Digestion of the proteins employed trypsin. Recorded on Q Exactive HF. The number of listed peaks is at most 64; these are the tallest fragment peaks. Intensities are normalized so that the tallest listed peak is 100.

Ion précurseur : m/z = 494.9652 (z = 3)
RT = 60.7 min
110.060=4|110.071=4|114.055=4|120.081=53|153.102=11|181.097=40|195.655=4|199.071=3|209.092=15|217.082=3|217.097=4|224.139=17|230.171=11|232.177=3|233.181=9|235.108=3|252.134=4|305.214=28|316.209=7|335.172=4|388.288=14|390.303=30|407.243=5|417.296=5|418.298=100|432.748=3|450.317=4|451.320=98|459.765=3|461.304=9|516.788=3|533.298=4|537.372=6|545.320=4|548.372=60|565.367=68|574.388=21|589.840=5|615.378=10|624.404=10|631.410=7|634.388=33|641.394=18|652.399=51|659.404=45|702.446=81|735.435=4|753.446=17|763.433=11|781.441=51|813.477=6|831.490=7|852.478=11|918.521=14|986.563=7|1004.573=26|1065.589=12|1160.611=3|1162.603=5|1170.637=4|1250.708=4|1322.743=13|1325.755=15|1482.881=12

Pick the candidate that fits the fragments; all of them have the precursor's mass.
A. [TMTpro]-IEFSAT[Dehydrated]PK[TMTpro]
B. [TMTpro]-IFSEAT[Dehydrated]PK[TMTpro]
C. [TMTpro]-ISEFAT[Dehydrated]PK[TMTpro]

Candidate B, [TMTpro]-IFSEAT[Dehydrated]PK[TMTpro]. Match counts for b and y ions: 10 for A, 15 for B and 10 for C.

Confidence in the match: 90%
Marked peaks: y(1) (451.320), y(2) (548.372), y(3) (631.410), y(3)++ (316.209), y(4) (702.446), y(5) (831.490), y(6) (918.521), y(6)++ (459.765), y(7) (1065.589), y(7)++ (533.298), b(1) (418.298), b(2) (565.367), b(3) (652.399), b(4) (781.441), b(5) (852.478), y(5)-H2O (813.477), y(5)-H2O++ (407.243), b(3)-H2O (634.388), b(4)-H2O (763.433), a(1) (390.303), a(2) (537.372), a(3) (624.404), a(4) (753.446), precursor (1482.881), int T[Dehydrated]P-CO (153.102), int T[Dehydrated]P (181.097), int SE-H2O (199.071), int SE (217.082), int FS-H2O (217.097), int FS (235.108), int AT[Dehydrated]P (252.134), immonium F (120.081), tag ion (305.214)